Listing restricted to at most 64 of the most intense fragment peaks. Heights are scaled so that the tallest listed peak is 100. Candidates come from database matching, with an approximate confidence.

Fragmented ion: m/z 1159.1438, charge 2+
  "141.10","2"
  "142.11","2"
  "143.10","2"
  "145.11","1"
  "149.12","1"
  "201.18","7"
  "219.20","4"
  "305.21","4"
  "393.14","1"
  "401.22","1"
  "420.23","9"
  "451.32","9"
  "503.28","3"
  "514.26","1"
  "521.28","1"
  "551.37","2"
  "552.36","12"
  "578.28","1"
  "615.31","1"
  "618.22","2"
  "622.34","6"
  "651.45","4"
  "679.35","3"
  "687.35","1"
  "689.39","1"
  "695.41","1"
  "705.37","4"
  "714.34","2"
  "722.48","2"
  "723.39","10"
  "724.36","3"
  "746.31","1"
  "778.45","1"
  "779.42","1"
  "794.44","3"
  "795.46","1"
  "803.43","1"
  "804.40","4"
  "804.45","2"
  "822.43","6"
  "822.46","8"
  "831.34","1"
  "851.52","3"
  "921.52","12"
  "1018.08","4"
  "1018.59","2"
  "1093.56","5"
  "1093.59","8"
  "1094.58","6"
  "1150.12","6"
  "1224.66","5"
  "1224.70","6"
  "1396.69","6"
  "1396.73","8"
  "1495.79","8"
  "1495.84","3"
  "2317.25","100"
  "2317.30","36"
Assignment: [+304.2054]-DTTTVVGDGSTQEAVTK[+304.2054] (secure)
Mods: an iTRAQ 8-plex tag on the N-terminus and an iTRAQ 8-plex tag on K17
Precursor mass error: +19.9 ppm
Intensity explained: 60%
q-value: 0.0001
Protein: RuBisCO large subunit-binding protein subunit beta (Ahy_B08g091745, A0A444Y2S5)
Residues: 384-400
Taxon: Arachis hypogaea
Matched peaks:
ion	m/z
prec	2317.25
y2	552.36
b6	921.52
b4	723.39
b1	420.23
y1	451.32
y12	1495.79
y11	1396.73
b5	822.46
prec-H2O^2+	1150.12
b3	622.34
y9	1224.66
b8	1093.56
b4-H2O	705.37
b2-H2O	503.28
y5	851.52
y4	722.48
b5-H2O	804.45
b2	521.28

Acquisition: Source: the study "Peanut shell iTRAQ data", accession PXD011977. The sample material stems from Arachis hypogaea. The sample: run type: fraction series; material: shell; extract: high-pH reversed-phase peptide fraction; itraq channels: mixed treatment conditions. Enzymatic digestion was performed using trypsin. For these measurements the instrument was TripleTOF 5600.